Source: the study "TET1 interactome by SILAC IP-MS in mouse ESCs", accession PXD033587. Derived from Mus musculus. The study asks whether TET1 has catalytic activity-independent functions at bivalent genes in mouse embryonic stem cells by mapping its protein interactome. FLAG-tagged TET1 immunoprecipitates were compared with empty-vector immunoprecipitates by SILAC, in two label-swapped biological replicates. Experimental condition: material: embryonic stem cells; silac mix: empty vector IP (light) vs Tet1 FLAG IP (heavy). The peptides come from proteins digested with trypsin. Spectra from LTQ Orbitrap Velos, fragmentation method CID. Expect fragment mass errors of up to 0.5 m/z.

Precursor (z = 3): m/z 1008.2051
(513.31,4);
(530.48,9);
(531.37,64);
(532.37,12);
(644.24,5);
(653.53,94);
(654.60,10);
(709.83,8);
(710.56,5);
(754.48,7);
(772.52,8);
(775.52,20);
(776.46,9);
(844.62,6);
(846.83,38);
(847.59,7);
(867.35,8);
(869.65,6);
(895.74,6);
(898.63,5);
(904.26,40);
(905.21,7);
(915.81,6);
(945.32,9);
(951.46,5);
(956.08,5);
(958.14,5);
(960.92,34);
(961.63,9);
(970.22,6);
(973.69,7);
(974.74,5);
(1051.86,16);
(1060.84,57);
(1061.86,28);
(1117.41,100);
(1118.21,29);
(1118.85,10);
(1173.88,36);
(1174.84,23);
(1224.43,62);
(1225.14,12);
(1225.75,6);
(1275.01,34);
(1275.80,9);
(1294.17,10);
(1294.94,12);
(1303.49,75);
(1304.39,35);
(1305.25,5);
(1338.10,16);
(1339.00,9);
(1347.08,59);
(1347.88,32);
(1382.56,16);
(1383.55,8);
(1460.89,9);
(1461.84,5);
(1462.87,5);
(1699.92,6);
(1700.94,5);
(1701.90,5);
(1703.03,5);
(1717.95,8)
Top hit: DGSASGTTLLEALDC[Carbamidomethyl]ILPPTR[Label:13C(6)15N(4)]PTDK[Label:13C(6)15N(2)]PLR[Label:13C(6)15N(4)]
Probability correct: 99%
Could also be: nothing close
Theoretical neutral mass: 3021.5799 Da
Intensity explained: 65%
Bonds covered: 15 of 27
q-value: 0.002
From protein: Elongation factor 1-alpha 1 (Eef1a1, P10126)
Position in protein: 220-247
Precursor neutral mass: 3021.593 Da
Peak assignments: 1117.41 y19++, 653.53 y11++, 1303.49 y23++, 531.37 y4, 1224.43 y21++, 1347.08 y24++, 1060.84 y18++, 904.26 y15++, 846.83 y14++, 1173.88 y20++, 960.92 y16++, 1275.01 y22++, 1051.86 y18-H2O++, 1382.56 y25++, 532.37 y4 isotope, 1294.17 y23-H2O++, 1717.95 b17, 709.83 y12++, 844.62 y7, 1699.92 b17-H2O, 1700.94 b17-H2O isotope, 513.31 y4-H2O